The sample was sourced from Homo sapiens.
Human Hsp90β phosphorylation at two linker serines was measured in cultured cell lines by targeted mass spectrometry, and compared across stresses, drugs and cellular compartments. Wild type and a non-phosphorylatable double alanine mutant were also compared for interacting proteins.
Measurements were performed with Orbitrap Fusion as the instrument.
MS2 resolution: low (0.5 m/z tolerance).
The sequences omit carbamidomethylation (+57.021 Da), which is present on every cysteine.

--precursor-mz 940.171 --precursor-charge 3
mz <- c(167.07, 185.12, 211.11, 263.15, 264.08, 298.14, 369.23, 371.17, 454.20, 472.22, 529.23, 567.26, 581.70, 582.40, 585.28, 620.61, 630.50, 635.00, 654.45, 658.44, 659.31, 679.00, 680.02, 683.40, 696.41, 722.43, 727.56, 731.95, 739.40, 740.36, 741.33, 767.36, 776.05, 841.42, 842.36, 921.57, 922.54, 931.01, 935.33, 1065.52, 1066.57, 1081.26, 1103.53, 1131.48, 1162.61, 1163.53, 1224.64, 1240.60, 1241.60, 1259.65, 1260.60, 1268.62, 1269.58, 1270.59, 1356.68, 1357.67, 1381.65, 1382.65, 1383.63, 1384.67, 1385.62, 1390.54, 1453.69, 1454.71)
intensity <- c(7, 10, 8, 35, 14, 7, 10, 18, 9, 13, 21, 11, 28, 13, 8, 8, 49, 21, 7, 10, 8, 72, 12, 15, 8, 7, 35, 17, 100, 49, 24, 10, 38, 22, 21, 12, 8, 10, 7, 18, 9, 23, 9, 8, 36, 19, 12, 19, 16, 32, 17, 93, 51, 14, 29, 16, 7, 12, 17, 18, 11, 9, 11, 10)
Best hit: TEEQGIPR[Label:13C(6)15N(4)]PLHPPPPPPVQPPQHPR[Label:13C(6)15N(4)], almost certain, 99%
Molecular formula: C115[13C]12H196N30[15N]8O34 | Calculated monoisotopic mass: 2817.4942 Da | Bond coverage: 10 of 24 | Taxon: Homo sapiens | Residues the ladder does not order: T1-I6, P7-L10, P17-Q19, P20-P24
Fragment matches: 1268.62 b_11, 679.00 y_12(2+), 1269.58 b_11 M+1, 630.50 y_11(2+), 776.05 y_14(2+), 1162.61 y_10, 727.56 y_13(2+), 1259.65 y_11, 1356.68 y_12, 581.70 y_10(2+), 741.33 y_6, 1081.26 y_19(2+), 635.00 b_11(2+), 529.23 y_4-18, 1163.53 y_10 M+1, 1240.60 a_11, 371.17 y_6(2+), 1065.52 y_9, 1260.60 y_11 M+1, 731.95 b_13(2+), 1357.67 y_12 M+1, 683.40 b_12(2+), 1453.69 y_13, 1454.71 y_13 M+1, 185.12 y_1, 1066.57 y_9 M+1, 1103.53 a_10, 585.28 b_16(3+), 1131.48 b_10, 167.07 y_1-18